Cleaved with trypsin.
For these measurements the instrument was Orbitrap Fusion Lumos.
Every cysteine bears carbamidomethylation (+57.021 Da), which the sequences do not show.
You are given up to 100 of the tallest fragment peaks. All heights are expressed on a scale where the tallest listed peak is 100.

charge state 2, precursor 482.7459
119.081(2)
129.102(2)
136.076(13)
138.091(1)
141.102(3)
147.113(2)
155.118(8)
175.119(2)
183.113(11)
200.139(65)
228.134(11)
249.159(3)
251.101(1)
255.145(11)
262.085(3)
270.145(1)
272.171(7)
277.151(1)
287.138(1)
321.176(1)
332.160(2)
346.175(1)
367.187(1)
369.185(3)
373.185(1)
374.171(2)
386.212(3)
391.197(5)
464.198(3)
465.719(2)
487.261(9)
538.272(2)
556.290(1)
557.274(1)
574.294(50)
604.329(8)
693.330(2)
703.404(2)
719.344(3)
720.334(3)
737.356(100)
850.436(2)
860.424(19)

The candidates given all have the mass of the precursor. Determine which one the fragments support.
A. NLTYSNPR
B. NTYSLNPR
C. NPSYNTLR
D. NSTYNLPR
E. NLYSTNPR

E

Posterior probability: 99%
Annotation:
* 136.076 = immonium Y
* 175.119 = y1+
* 200.139 = a2+
* 228.134 = b2+
* 251.101 = int. YS
* 255.145 = y2-NH3+
* 272.171 = y2+
* 369.185 = y6++
* 373.185 = b3-H2O+
* 374.171 = b3-NH3+
* 386.212 = y3+
* 391.197 = b3+
* 487.261 = y4+
* 574.294 = y5+
* 719.344 = y6-H2O+
* 720.334 = y6-NH3+
* 737.356 = y6+
* 850.436 = y7+